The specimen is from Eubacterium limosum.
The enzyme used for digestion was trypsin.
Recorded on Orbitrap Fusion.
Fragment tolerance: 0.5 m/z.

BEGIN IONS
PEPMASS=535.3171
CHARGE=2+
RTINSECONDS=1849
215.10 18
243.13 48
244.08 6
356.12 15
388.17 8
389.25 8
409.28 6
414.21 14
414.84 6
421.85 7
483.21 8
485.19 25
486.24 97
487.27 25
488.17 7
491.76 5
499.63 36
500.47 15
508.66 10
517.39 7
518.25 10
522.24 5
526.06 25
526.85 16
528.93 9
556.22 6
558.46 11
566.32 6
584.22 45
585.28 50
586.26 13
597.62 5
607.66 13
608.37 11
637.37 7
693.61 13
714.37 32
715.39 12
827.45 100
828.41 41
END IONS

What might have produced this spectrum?
LELEVPLTR, probability 99%

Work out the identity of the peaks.
827.45 y7
486.24 y4
585.28 y5
243.13 b2
584.22 b5
828.41 y7 M+1
714.37 y6
485.19 b4
526.06 prec-H2O++
487.27 y4 M+1
215.10 a2
356.12 b3
414.21 y7++
586.26 y5 M+1
715.39 y6 M+1
566.32 b5-H2O
556.22 a5

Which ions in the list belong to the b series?
b2, b3, b4 and b5.

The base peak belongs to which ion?
The signal at m/z 827.45 is annotated y7: the last 7 residues (LEVPLTR), charge 1+.

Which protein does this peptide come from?
ATPase (B2M23_18755, A0AAC9QXC1), residues 63 to 71 (not unique: other genes encoding it, 2).